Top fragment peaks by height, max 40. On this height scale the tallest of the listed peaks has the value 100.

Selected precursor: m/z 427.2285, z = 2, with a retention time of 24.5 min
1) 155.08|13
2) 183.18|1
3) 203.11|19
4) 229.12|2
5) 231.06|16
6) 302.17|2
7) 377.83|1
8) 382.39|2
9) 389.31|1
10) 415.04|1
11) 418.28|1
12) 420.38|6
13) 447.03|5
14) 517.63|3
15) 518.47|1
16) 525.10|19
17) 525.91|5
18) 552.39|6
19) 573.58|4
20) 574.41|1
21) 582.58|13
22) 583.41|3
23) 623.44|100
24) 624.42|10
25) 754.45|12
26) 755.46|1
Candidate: VMAYIEK
Probability: 0.98
Not ruled out: n/a
Modified residues: none; Mass error: +1.1 ppm; Bond coverage: 4 of 6; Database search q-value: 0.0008; Precursor neutral mass: 852.442 Da
Matched peaks: [(389.31, "y3"), (552.39, "y4"), (623.44, "y5"), (754.45, "y6"), (231.06, "b2"), (302.17, "b3"), (203.11, "a2"), (624.42, "y5 iso1"), (755.46, "y6 iso1")]

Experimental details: Sample details: run type: fraction series; organism: Methanosaeta and Candidatus Velamenicoccus archaeovorus (enrichment culture); material: cells; medium: methanogenic medium with limonene as carbon source; fraction: gel slice 10. Proteins were cut into peptides with trypsin. Note that the data were acquired on LTQ Orbitrap Velos with CID fragmentation. Expect fragment mass errors of up to 0.5 m/z.